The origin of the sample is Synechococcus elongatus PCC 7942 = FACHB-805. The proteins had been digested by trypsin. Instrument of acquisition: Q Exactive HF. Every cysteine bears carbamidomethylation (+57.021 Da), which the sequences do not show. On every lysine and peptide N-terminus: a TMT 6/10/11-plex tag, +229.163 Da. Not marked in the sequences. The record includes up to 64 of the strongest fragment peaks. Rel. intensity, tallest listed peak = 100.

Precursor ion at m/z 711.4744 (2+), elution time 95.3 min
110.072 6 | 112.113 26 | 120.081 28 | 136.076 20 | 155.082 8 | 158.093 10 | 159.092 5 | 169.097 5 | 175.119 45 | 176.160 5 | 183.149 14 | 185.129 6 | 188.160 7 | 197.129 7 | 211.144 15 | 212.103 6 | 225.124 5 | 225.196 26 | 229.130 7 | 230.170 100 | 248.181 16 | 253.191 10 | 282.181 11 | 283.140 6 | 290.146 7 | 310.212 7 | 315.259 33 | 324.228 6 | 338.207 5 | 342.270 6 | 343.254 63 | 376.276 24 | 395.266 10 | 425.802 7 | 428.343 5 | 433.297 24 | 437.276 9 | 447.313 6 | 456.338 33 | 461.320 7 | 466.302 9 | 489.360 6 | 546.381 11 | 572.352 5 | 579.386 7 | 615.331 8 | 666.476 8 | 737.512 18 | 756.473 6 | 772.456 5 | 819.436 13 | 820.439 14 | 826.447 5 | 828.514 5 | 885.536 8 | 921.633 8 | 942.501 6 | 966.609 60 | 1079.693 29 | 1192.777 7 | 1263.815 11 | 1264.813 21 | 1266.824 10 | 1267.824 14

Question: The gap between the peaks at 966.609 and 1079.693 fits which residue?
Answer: The difference is 113.084, which corresponds to leucine or isoleucine (L/I), residue mass 113.084.

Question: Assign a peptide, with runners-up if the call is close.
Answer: {"ILPLAIALAAAR": 0.99}

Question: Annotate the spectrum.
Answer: 175.119 is y1 | 572.352 is y6 | 756.473 is y8 | 966.609 is y10 | 1079.693 is y11 | 343.254 is b1 | 456.338 is b2 | 666.476 is b4 | 737.512 is b5 | 921.633 is b7 | 158.093 is y1-NH3 | 229.130 is y2-NH3 | 315.259 is a1 | 428.343 is a2 | 282.181 is int. PLA | 324.228 is int. LPL | 395.266 is int. LPLA | 466.302 is int. PLAIA | 579.386 is int. PLAIAL | 230.170 is cleaved tag

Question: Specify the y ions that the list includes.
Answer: y1, y6, y8, y10 and y11.

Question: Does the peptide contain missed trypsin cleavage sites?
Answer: No, none.

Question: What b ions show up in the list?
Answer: b1, b2, b4, b5 and b7.

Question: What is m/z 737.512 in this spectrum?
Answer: The ion observed at m/z 737.512 is b5. It represents the first 5 residues (ILPLA), charge 1+.